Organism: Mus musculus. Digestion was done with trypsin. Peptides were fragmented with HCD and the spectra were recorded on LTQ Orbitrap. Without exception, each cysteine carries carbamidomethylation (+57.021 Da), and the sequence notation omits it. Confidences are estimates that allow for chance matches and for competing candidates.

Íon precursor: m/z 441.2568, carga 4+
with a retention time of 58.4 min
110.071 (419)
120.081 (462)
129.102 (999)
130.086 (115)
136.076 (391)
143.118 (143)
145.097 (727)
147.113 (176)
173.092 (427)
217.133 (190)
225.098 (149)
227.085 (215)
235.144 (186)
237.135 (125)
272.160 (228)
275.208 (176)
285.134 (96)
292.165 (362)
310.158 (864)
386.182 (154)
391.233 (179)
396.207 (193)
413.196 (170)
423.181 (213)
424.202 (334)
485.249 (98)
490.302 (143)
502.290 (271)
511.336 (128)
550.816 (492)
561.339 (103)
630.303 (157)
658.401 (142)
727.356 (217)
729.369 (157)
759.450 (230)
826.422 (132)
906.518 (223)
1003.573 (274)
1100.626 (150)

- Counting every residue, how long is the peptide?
  Peptide length = 15 residues.

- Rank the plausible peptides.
  TAVYKVPPFTFHVKK 99%

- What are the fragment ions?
  110.071  imm. H
120.081  imm. F
129.102  y_1-H2O
130.086  y_1-NH3
136.076  imm. Y
145.097  a_2
147.113  y_1
173.092  b_2
237.135  internal HV
272.160  b_3
275.208  y_2
285.134  internal FH
292.165  internal YK
386.182  internal TFH
391.233  internal VYK
485.249  internal TFHV
490.302  internal VYKV
502.290  b_9^2+
511.336  y_4
550.816  y_9^2+
630.303  internal PFTFH
658.401  y_5
727.356  internal PPFTFH
729.369  internal PFTFHV
906.518  y_7
1003.573  b_9
1100.626  y_9